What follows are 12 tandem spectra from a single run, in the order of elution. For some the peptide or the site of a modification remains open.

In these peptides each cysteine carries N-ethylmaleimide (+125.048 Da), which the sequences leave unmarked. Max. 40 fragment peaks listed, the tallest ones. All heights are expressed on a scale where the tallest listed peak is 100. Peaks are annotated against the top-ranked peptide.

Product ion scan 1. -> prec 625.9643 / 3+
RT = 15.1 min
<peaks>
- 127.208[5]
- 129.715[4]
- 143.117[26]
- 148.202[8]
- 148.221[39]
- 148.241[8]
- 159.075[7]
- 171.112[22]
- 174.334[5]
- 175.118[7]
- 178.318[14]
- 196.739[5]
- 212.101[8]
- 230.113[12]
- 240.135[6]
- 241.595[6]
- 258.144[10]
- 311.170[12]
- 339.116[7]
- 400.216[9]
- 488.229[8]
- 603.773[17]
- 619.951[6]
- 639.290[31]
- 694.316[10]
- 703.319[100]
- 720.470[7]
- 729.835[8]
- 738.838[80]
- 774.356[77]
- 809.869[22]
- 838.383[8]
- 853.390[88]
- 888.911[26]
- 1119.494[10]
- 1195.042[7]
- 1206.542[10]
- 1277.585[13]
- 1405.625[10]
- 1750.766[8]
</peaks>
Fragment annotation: a2 (143.117), int. AS (159.075), b2 (171.112), y1 (175.118), int. ASA (230.113), b3-H2O (240.135), b3 (258.144), b4-H2O (311.170), b5 (400.216), y9++ (488.229), y12++ (603.773), precursor-H2O+++ (619.951), y13++ (639.290), y15-H2O++ (694.316), y15++ (703.319), y16-H2O++ (729.835), y16++ (738.838), y17++ (774.356), y18++ (809.869), y8 (838.383), y19++ (853.390), y20++ (888.911), y11 (1119.494), y12 (1206.542), y13 (1277.585), y15 (1405.625)
First choice: VASAAAGAASGSHTDSTTGTR, probability 0.99
Organism: Rhodotorula toruloides

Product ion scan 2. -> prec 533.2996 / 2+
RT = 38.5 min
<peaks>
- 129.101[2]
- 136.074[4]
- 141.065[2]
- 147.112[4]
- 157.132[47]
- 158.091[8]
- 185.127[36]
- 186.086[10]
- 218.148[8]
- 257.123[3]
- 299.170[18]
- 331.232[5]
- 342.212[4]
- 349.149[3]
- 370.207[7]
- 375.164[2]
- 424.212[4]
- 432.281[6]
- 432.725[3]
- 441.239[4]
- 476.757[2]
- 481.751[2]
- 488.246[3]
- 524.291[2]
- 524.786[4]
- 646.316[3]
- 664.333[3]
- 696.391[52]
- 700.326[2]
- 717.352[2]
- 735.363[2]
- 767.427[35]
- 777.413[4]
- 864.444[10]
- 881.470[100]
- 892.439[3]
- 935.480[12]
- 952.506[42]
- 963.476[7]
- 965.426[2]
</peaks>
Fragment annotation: y1-H2O (129.101), Imm-Y (136.074), y1 (147.112), a2 (157.132), int. AN-CO (158.091), b2 (185.127), int. AN (186.086), y2 (218.148), int. ANA (257.123), b3 (299.170), y3 (331.232), a4 (342.212), int. NAY (349.149), b4 (370.207), y4 (432.281), y8-NH3++ (432.725), y8++ (441.239), y9++ (476.757), precursor-H2O++ (524.291), precursor-NH3++ (524.786), y6 (696.391), b7-H2O (717.352), b7 (735.363), y7 (767.427), y8-NH3 (864.444), y8 (881.470), y9-NH3 (935.480), y9 (952.506)
First choice: LANAYTTLAK, probability 0.99

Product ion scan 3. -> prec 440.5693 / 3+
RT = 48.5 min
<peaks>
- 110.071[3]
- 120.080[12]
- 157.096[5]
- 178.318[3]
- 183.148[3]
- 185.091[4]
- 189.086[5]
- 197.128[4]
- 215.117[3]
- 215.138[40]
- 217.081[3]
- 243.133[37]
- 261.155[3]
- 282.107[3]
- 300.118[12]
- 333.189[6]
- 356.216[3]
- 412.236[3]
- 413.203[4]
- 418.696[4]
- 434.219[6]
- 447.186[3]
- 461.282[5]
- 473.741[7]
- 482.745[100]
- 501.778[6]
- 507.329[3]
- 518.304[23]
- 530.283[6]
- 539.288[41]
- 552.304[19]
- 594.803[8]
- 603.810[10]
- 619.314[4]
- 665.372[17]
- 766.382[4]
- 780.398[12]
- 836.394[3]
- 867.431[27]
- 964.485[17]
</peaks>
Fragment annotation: Imm-F (120.080), int. PS-CO (157.096), int. PS (185.091), a2 (215.138), b2 (243.133), int. PSD-H2O (282.107), int. PSD (300.118), y6++ (333.189), b3 (356.216), int. LPSD (413.203), y8++ (434.219), int. PSDF (447.186), y4 (461.282), y9-H2O++ (473.741), y9++ (482.745), y5 (518.304), y10-H2O++ (530.283), y10++ (539.288), y11-H2O++ (594.803), y11++ (603.810), y6 (665.372), y7 (780.398), y8 (867.431), y9 (964.485)
First choice: IELPSDFGASRK, probability 0.99

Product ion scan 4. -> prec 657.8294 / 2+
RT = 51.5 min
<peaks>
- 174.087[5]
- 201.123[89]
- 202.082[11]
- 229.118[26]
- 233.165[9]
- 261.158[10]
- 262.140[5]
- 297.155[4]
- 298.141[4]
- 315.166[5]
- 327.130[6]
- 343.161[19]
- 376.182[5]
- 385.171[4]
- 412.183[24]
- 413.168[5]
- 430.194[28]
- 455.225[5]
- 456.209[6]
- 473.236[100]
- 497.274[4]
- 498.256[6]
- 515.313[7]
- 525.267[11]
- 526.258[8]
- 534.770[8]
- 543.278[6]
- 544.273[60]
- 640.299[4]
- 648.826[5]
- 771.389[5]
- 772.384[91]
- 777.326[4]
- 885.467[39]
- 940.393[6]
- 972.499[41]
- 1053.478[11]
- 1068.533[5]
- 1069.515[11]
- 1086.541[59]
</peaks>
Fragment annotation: int. NS-CO (174.087), a2 (201.123), int. NS (202.082), b2 (229.118), y2 (262.140), a3 (315.166), int. PND (327.130), b3 (343.161), y3 (376.182), b4-H2O (412.183), b4-NH3 (413.168), b4 (430.194), y4-H2O (455.225), y4-NH3 (456.209), y4 (473.236), b5-H2O (525.267), y10-H2O++ (534.770), b5 (543.278), y5 (544.273), b6-H2O (640.299), precursor-H2O++ (648.826), b7 (771.389), y7 (772.384), y8 (885.467), y9 (972.499), y10-H2O (1068.533), y10-NH3 (1069.515), y10 (1086.541)
First choice: DINSLDIAPNDK, probability 0.99

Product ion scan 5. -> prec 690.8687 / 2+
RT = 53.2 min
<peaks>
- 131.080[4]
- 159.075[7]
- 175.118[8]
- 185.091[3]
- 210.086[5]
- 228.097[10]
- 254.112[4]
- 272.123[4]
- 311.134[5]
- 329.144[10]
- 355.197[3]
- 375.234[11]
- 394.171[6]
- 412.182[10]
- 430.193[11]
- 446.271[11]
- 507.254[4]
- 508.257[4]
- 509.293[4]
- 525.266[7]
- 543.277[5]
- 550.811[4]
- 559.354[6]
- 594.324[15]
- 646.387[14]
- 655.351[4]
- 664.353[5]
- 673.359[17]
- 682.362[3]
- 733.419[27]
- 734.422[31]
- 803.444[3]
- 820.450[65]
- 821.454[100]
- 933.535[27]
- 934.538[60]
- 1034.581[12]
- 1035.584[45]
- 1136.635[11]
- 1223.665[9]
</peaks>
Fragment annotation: a2 (131.080), b2 (159.075), y1 (175.118), b3-H2O (228.097), b4-H2O (329.144), y3 (375.234), b5-H2O (430.193), y4 (446.271), b6-H2O (543.277), y5 (559.354), y6 (646.387), y13++ (655.351), y7 (733.419), y8 (820.450), y9 (933.535), y10 (1034.581)
First choice: ASSTTLSSSLASIR, probability 0.99
Organism: Rhodotorula toruloides

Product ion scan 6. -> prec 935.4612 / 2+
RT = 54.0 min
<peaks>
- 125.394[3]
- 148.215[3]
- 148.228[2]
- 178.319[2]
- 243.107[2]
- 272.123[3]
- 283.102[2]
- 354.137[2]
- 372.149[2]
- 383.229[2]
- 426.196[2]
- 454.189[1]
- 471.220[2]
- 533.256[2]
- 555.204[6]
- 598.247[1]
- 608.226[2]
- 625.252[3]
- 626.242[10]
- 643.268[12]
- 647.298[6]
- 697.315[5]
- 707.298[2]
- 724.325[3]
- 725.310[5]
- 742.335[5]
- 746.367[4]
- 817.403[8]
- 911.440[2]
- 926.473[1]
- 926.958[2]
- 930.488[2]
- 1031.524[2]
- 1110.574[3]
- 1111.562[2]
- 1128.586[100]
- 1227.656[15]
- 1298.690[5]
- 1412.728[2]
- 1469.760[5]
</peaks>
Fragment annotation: int. GNA (243.107), b3 (272.123), int. EGNA (372.149), int. PTIA (383.229), y5 (533.256), b6-NH3 (555.204), b7-H2O (625.252), b7-NH3 (626.242), b7 (643.268), y6 (647.298), b8-H2O (724.325), b8-NH3 (725.310), b8 (742.335), y7 (746.367), y8 (817.403), y9 (930.488), y11-H2O (1110.574), y11-NH3 (1111.562), y11 (1128.586), y12 (1227.656), y13 (1298.690), y14 (1412.728), y15 (1469.760)
First choice: DGVEGNAVPTIAVNGEEAK, probability 0.99
Organism: Rhodotorula toruloides

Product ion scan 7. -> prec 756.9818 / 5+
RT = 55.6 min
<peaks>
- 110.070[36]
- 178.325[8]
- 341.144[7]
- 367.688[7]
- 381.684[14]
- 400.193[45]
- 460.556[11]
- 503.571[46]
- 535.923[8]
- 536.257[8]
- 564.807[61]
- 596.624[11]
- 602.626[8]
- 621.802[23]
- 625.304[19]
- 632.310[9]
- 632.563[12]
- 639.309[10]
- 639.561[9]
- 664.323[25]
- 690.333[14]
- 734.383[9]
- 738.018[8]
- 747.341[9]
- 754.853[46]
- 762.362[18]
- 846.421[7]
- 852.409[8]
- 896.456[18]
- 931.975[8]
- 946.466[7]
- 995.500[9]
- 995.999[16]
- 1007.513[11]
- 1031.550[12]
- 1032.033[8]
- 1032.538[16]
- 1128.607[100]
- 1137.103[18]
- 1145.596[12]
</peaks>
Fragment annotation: Imm-H (110.070), int. DPQ (341.144), b7++ (381.684), b4 (400.193), b13+++ (460.556), b14+++ (503.571), b15+++ (535.923), b15+++ isotope (536.257), y10++ (564.807), b17+++ (602.626), b12++ (621.802), b6 (625.304), b13++ (690.333), y6 (734.383), b14++ (754.853), b7 (762.362), y16++ (896.456), y17++ (931.975), b19++ (995.500), b19++ isotope (995.999), y9 (1031.550), y19++ (1032.033), y19++ isotope (1032.538), y10 (1128.607), y21++ (1137.103)
First choice: GRADPQHPSPAQHEPLSIAPQDSHVPPSISLQQMK, probability 0.90

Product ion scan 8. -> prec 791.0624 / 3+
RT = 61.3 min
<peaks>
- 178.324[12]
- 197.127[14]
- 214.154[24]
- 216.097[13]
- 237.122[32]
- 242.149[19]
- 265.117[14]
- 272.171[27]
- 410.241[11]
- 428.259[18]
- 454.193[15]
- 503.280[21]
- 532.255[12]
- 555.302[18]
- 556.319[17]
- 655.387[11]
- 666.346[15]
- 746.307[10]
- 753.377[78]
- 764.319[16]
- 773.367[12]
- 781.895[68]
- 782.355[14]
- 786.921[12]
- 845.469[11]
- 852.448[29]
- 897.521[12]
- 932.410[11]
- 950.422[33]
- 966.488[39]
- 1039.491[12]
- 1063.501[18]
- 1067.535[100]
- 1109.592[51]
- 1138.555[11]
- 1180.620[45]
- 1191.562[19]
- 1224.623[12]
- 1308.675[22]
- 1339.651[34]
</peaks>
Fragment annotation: int. IQ-CO (214.154), int. SQ (216.097), a2 (237.122), int. IQ (242.149), b2 (265.117), int. PAIQ (410.241), y5 (503.280), y6 (666.346), y7 (753.377), b7-H2O (764.319), y15-NH3++ (786.921), y8 (852.448), b9-H2O (932.410), b9 (950.422), y9 (966.488), b10 (1063.501), y10 (1067.535), y11 (1180.620), b11 (1191.562), y12 (1308.675)
First choice: TYSQNTSPAIQITNVSYGAEVK, probability 0.90

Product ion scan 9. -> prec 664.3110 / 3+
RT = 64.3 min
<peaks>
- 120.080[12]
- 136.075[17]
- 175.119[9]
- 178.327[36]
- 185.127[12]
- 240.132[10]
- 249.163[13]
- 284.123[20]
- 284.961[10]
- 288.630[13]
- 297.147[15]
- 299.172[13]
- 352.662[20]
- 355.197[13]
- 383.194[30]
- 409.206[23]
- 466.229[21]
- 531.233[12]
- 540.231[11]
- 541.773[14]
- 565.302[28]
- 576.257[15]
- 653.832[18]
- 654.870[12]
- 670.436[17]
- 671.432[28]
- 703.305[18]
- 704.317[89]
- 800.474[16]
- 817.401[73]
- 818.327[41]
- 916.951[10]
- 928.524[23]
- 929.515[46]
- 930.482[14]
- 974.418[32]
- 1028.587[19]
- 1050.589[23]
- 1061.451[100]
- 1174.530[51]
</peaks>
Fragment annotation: Imm-F (120.080), Imm-Y (136.075), y1 (175.119), b4++ (288.630), b5++ (352.662), b6++ (409.206), y8++ (531.233), y3 (540.231), b4 (576.257), y4 (703.305), b5 (704.317), b6 (817.401), y5 (818.327), b7 (930.482), y7 (974.418), y8 (1061.451), y9 (1174.530)
First choice: HYFQQIISGVDYCHR, probability 0.99

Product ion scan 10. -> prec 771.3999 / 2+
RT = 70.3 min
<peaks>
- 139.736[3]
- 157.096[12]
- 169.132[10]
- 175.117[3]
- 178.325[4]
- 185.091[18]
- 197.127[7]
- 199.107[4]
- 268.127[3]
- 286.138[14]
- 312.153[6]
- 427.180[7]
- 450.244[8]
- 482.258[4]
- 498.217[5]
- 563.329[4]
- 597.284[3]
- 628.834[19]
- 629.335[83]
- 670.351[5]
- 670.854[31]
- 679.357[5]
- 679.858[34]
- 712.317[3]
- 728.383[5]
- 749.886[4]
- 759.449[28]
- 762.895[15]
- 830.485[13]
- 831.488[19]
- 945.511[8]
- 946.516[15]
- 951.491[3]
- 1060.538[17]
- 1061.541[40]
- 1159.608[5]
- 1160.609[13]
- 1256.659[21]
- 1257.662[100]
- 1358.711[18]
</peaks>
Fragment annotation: a2 (157.096), y1 (175.117), b2 (185.091), b3-H2O (268.127), b3 (286.138), int. PVD (312.153), int. PVDD (427.180), y4 (450.244), b5 (482.258), int. PVDDA (498.217), y5 (563.329), b6 (597.284), y12++ (628.834), y13-H2O++ (670.351), y13++ (679.357), b7 (712.317), y7 (759.449), y8 (830.485), y9 (945.511), y10 (1060.538), y11 (1159.608), y12 (1256.659)
First choice: SPTPVDDAPVLGAFR, probability 0.99

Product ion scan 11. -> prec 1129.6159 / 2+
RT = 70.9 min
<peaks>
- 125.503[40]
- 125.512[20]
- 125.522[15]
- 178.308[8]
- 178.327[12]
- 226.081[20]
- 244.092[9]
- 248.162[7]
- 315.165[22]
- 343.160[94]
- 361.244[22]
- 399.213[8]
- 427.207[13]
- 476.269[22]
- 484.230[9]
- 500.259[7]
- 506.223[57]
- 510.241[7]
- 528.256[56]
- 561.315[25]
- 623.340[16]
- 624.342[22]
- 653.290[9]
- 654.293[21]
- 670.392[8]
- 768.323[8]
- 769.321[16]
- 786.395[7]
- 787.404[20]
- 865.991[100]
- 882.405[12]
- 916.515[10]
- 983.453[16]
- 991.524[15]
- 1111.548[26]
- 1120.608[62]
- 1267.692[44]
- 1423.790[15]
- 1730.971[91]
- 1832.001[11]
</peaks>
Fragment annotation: a4 (399.213), b4 (427.207), a5 (500.259), b5-H2O (510.241), b5 (528.256), y6 (670.392), y18++ (865.991), y19++ (916.515), b10 (991.524), precursor-H2O++ (1120.608), y13 (1267.692), y15 (1423.790), y18 (1730.971), y19 (1832.001)
First choice: AFAHTPPLGVPAAGSTLPTLSPR, probability 0.60

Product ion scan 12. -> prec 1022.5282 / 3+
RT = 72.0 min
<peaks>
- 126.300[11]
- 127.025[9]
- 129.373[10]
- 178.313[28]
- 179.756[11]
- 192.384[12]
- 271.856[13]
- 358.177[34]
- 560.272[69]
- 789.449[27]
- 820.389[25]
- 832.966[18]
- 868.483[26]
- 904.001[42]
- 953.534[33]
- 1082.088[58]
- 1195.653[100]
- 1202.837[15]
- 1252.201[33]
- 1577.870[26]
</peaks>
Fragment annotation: y15++ (789.449), y16++ (832.966), y17++ (868.483), y18++ (904.001), y19++ (953.534), y21++ (1082.088), y24++ (1195.653), y25++ (1252.201)
First choice: ASSSDDLGGIQEVAASPSPLVLQSGRPDIAK, probability 0.90
Organism: Rhodotorula toruloides

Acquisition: The study covers Yarrowia lipolytica and Rhodotorula toruloides. Sample conditions: strain: IFO0880; material: cells; method: label-free data-dependent acquisition, Orbitrap Fusion Lumos. The proteins were cleaved with trypsin. The technique used to fragment the peptides was HCD.